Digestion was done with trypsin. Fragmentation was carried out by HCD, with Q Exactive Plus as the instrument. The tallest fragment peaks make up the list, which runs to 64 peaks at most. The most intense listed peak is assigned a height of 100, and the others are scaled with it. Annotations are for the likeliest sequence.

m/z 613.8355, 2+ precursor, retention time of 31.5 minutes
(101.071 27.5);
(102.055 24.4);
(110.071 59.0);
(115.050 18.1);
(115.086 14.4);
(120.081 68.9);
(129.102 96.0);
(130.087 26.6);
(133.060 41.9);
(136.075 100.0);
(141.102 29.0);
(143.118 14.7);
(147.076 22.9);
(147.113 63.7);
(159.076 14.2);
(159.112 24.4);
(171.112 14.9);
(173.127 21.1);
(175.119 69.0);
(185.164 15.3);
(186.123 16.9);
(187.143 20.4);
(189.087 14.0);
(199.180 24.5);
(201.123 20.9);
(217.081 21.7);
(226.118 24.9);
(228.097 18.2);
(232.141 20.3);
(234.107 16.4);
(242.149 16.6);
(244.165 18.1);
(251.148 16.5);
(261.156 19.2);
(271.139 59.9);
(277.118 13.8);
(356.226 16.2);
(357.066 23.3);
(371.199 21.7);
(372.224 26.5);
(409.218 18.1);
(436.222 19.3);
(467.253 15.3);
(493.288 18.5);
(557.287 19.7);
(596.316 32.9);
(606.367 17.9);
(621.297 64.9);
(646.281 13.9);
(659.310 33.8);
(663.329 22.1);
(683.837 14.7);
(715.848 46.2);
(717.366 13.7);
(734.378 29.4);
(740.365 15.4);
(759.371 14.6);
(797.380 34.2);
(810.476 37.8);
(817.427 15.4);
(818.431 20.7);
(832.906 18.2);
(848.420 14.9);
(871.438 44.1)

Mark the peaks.
110.071 -> imm. H; 120.081 -> imm. F; 175.119 -> y(1); 356.226 -> b(2); 409.218 -> y(3); 436.222 -> y(7)^2+; 493.288 -> b(3); 557.287 -> y(8)^2+; 606.367 -> b(4); 621.297 -> y(5); 717.366 -> y(6)-NH3; 734.378 -> y(6); 871.438 -> y(7)

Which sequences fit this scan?
IK(+114.04)HLPDFSR
Reliability: 99%
Close rivals: none close

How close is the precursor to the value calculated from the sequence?
The expected m/z is 613.8357, making the error -0.3 ppm.